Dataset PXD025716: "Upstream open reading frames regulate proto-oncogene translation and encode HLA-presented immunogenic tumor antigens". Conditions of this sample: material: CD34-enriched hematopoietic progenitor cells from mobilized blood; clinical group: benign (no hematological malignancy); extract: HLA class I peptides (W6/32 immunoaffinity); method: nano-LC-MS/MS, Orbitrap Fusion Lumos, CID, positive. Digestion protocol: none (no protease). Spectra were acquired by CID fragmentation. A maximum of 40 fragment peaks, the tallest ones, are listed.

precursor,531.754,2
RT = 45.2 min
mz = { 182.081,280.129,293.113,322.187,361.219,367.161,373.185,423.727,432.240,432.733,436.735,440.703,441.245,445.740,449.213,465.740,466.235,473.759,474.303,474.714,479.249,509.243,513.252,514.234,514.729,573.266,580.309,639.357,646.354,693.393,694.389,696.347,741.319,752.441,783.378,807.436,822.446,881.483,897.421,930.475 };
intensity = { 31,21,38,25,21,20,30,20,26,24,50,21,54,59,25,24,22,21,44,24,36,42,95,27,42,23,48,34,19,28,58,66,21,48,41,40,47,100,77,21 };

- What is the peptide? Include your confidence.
  AHIPNYSNF (high)

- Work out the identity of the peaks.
  * 897.421 = b8
* 696.347 = b6
* 783.378 = b7
* 322.187 = b3
* 449.213 = b8(2+)
* 440.703 = b8-NH3(2+)
* 280.129 = y2
* 741.319 = y6
* 367.161 = y3
Looks chimeric with: GPTNLRIEY (2+, m/z 531.78): y1 182.081, y4 580.309, b6 639.357, y5 693.393, b7 752.441, y6 807.436, b8 881.483